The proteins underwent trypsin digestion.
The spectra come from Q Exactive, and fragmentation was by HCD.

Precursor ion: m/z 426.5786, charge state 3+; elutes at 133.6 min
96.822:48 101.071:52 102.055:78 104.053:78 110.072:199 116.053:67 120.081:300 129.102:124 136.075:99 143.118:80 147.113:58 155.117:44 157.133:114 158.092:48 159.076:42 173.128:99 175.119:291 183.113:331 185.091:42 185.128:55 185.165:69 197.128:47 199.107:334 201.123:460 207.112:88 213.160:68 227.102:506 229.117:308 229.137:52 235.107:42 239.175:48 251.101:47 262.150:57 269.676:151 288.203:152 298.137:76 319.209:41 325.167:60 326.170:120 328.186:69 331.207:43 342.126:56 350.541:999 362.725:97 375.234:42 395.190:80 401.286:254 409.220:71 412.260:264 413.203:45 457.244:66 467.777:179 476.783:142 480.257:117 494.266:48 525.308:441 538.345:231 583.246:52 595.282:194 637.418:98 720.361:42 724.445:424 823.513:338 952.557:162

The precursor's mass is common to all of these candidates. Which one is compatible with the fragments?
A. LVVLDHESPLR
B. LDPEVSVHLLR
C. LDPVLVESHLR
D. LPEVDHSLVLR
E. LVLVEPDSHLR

The answer is B.

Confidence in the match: 99%
Identified fragments:
imm. E: 102.055
imm. H: 110.072
y1-NH3: 158.092
y1: 175.119
internal-PE-CO: 199.107
a2: 201.123
internal-PE: 227.102
b2: 229.117
y4++: 269.676
y2: 288.203
y5++: 319.209
b3: 326.170
y9+++: 350.541
y6++: 362.725
y3: 401.286
y7++: 412.260
internal-PEVS: 413.203
y8-H2O++: 467.777
y8++: 476.783
y9++: 525.308
y4: 538.345
y5: 637.418
y6: 724.445
y7: 823.513
y8: 952.557